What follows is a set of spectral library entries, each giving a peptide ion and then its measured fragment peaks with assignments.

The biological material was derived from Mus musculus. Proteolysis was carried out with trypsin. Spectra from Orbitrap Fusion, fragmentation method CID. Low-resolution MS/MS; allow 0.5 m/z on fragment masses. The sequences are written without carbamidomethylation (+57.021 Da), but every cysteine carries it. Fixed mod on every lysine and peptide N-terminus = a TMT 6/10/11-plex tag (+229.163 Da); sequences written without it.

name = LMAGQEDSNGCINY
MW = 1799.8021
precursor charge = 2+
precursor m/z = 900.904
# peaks
892.04: 100 p-H2O^2+
1505.87: 52 b12
801.69: 31
707.95: 31
883.26: 29
1392.78: 25 b11
1175.75: 25 b9
859.50: 24 b6
1061.56: 24 b8
810.48: 22 y7-NH3
884.12: 19
296.21: 17 y2
974.58: 17 b7
696.93: 16
474.37: 16 b2
625.41: 14
892.88: 13
879.29: 12
793.01: 12
545.48: 12 b3
730.43: 12 b5
753.35: 11
1646.00: 11
1644.03: 11
942.50: 11 y8
740.38: 10 y6
1232.78: 10 b10
651.32: 9
343.38: 9 b1
1256.66: 9 y11
1327.77: 9 y12
827.37: 8 y7
1182.82: 8
699.08: 8
642.61: 7
874.85: 7
1643.07: 6
744.48: 6
1408.92: 6
506.37: 6
1506.61: 6
409.35: 5 y3
681.37: 5
1488.91: 5 b12-NH3
688.14: 5
1121.86: 5
1239.65: 4 y11-NH3
1647.05: 4
870.63: 4
1018.54: 4
1071.50: 4 y9
1120.73: 4
1458.95: 4
690.65: 4
602.47: 4 b4
1391.76: 4
616.44: 4
841.04: 4
1316.94: 4
1112.71: 3
1443.77: 3
839.94: 3
1146.49: 3
1338.79: 3
Estimated confidence: 0.99